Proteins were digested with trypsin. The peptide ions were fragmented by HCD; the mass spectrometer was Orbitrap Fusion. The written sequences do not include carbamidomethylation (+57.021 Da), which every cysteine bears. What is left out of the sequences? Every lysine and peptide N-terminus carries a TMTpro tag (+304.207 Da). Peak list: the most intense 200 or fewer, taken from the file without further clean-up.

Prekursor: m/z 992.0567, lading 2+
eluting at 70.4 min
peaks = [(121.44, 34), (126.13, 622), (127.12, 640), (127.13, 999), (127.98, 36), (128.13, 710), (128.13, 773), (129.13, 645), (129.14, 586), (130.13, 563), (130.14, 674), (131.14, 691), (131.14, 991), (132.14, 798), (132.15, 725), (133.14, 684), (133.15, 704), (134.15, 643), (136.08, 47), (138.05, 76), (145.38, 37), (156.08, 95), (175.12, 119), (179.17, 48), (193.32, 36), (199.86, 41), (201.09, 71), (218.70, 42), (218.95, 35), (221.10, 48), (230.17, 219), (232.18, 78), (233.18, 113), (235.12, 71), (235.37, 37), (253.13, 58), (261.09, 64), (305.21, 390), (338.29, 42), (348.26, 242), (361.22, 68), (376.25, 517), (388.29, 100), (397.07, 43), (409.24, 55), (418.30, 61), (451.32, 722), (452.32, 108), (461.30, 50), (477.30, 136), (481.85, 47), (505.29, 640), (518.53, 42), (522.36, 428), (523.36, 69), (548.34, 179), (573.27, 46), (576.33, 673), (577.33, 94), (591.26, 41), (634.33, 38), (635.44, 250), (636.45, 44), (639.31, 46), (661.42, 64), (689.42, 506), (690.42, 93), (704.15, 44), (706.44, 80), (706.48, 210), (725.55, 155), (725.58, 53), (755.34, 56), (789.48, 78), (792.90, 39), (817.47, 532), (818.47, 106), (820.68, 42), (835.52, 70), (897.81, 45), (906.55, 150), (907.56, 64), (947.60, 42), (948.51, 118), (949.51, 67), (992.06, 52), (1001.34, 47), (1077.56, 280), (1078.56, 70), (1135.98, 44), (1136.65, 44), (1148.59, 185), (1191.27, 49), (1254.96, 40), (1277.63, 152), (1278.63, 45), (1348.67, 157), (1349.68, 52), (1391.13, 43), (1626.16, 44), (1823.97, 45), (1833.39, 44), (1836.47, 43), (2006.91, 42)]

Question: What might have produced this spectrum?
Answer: {"AEALQMEAEALAK": 0.99}

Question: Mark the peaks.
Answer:
451.32 y1
522.36 y2
635.44 y3
706.48 y4
835.52 y5
906.55 y6
376.25 b1
505.29 b2
576.33 b3
689.42 b4
817.47 b5
948.51 b6
1077.56 b7
1148.59 b8
1277.63 b9
1348.67 b10
348.26 a1
477.30 a2
548.34 a3
661.42 a4
789.48 a5
992.06 precursor++
201.09 int. EA
261.09 int. ME
305.21 whole tag
126.13 reporter ion
127.12 reporter ion
127.13 reporter ion
128.13 reporter ion
128.13 reporter ion
129.13 reporter ion
129.14 reporter ion
130.13 reporter ion
130.14 reporter ion
131.14 reporter ion
131.14 reporter ion
132.14 reporter ion
132.15 reporter ion
133.14 reporter ion
133.15 reporter ion
134.15 reporter ion
452.32 y1 isotope
523.36 y2 isotope
577.33 b3 isotope
636.45 y3 isotope
690.42 b4 isotope
818.47 b5 isotope
907.56 y6 isotope
949.51 b6 isotope
1078.56 b7 isotope
1278.63 b9 isotope
1349.68 b10 isotope

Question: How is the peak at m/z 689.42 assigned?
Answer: m/z 689.42 represents b4, namely the first 4 residues (AEAL), charge 1+.

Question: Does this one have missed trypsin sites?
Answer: Zero missed sites.